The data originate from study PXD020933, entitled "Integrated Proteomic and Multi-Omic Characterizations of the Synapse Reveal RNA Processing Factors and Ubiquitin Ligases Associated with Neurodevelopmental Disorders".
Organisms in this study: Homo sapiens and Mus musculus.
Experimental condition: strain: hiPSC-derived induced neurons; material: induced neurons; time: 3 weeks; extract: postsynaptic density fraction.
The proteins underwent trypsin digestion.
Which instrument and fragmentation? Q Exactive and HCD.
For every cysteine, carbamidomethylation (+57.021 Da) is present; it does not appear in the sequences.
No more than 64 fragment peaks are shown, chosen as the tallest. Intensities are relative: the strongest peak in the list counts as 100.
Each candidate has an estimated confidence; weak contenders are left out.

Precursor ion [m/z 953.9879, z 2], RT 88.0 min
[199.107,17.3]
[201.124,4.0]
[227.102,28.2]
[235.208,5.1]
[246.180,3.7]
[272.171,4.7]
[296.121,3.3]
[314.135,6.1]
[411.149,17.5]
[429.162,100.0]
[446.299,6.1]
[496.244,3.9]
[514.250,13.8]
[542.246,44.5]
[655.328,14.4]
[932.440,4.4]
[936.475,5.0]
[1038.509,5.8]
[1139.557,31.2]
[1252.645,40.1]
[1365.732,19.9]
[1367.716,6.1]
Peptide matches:
* (+26)-EASDIILTDDNFTSIVK, 90%
Modifications: an acetaldehyde adduct on the N-terminus
Intensity explained: 92%
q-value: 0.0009
Observed mass: 1905.961 Da
Order not shown by the fragments: E1-A2, D9-T13, S14-I15, V16-K17
Fragment ions: 199.107 -> a2; 201.124 -> int. SI; 227.102 -> b2; 246.180 -> y2; 296.121 -> b3-H2O; 314.135 -> b3; 411.149 -> b4-H2O; 429.162 -> b4; 446.299 -> y4; 514.250 -> a5; 542.246 -> b5; 655.328 -> b6; 1038.509 -> y9; 1139.557 -> y10; 1252.645 -> y11; 1365.732 -> y12